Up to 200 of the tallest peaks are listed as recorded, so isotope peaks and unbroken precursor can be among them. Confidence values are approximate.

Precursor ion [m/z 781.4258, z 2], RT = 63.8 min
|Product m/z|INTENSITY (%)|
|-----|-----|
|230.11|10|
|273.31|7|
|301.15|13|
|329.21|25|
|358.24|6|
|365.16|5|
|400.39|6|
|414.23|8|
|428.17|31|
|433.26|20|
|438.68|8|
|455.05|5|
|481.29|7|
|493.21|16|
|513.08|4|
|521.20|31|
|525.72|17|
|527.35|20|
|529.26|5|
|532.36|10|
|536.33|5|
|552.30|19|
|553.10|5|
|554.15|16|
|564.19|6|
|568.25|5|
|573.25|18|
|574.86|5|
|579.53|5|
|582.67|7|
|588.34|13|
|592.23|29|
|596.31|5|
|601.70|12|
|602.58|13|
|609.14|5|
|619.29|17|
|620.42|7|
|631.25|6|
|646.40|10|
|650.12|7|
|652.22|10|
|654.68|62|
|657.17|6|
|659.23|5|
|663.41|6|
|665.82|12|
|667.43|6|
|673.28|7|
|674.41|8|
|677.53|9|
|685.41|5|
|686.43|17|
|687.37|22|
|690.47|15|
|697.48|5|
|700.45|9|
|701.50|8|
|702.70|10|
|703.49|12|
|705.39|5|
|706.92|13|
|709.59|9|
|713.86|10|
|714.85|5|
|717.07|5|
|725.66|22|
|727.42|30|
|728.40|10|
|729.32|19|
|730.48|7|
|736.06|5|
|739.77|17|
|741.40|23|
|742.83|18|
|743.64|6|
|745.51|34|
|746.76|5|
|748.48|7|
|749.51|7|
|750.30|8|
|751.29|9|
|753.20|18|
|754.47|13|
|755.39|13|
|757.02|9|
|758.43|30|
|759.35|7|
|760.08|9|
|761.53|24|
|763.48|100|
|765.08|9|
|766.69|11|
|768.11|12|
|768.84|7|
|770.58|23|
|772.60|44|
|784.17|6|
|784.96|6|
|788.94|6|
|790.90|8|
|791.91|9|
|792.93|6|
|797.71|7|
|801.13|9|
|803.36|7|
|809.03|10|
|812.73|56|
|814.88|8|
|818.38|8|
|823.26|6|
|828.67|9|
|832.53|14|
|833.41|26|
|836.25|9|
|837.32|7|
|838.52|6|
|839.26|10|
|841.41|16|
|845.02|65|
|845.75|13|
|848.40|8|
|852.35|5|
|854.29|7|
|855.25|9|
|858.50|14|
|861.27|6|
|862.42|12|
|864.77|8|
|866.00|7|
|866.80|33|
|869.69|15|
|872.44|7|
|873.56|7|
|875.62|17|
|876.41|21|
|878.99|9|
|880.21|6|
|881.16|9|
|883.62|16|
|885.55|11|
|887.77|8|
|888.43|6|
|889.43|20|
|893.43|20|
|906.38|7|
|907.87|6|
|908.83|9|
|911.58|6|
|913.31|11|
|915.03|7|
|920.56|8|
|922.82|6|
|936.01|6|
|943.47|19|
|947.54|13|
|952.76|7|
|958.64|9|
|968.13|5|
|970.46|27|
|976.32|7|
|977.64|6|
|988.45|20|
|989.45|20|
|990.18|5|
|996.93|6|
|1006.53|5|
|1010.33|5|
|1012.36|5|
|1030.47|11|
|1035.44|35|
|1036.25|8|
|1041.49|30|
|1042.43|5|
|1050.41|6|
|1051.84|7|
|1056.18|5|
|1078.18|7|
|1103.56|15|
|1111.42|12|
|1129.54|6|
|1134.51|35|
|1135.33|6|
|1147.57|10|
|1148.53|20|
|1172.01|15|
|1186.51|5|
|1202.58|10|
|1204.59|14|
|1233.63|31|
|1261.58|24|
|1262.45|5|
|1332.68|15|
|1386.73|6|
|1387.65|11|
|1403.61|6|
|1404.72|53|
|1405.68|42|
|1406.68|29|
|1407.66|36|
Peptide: (tmt)-AGYAHFLNVQGR
ID confidence: near certain
Modifications: a TMT 6/10/11-plex tag on the N-terminus; Chemical formula: C68[13C]4H109N20[15N]O18; Calculated monoisotopic mass: 1560.8364 Da; Error: +0.4 ppm; Bond coverage: 10 of 11; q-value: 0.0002; From protein: Iron-sulfur cluster assembly factor IBA57, mitochondrial (IBA57, Q5T440); Protein positions: 94-105; Species: Homo sapiens
Assignments:
772.60 → prec-H2O²⁺
521.20 → b3
1041.49 → y9
592.23 → b4
970.46 → y8
833.41 → y7
1261.58 → y11
876.41 → b6
989.45 → b7
729.32 → b5
573.25 → y5
686.43 → y6
493.21 → a3
1103.56 → b8
1204.59 → y10
301.15 → b1
1387.65 → b11
1202.58 → b9
730.48 → b5 iso1
564.19 → a4
358.24 → b2
1042.43 → y9 iso1
1262.45 → y11 iso1

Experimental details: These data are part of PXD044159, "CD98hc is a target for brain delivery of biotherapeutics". Sample: Homo sapiens. The proteins had been digested by trypsin. Data were collected with CID fragmentation on Orbitrap Fusion. Expect fragment mass errors of up to 0.5 m/z.